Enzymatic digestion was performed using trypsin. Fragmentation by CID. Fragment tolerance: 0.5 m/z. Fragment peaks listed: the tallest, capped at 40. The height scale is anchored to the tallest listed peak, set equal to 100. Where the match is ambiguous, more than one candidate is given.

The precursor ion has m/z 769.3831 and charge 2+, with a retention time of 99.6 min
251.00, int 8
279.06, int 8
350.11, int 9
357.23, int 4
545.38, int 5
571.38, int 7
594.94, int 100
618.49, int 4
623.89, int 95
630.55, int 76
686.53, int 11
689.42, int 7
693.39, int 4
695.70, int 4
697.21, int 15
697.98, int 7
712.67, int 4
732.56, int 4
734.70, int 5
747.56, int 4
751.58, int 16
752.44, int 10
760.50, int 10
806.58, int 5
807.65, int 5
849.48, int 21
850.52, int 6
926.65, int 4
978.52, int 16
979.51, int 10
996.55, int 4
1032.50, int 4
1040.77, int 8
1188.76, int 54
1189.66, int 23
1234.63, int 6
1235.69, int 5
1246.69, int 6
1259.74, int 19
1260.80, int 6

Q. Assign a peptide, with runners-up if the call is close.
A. FMAPLEYDTITAR[Label:13C(6)15N(4)] [very strong]

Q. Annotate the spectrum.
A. 279.06 = b_2; 350.11 = b_3; 357.23 = y_3; 571.38 = y_5; 594.94 = y_10^2; 630.55 = y_11^2; 686.53 = y_6; 689.42 = b_6; 760.50 = prec-18^2; 849.48 = y_7; 850.52 = y_7 13C; 978.52 = y_8; 979.51 = y_8 13C; 1188.76 = y_10; 1189.66 = y_10 13C; 1259.74 = y_11; 1260.80 = y_11 13C

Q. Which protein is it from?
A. Uncharacterized protein (NWMN_1187, A0A0H3KCG1), residues 28 to 40.

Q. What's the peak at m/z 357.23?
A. m/z 357.23 is labelled y_3, which refers to the last 3 residues (TAR), charge 1+.

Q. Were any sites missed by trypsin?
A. There are none.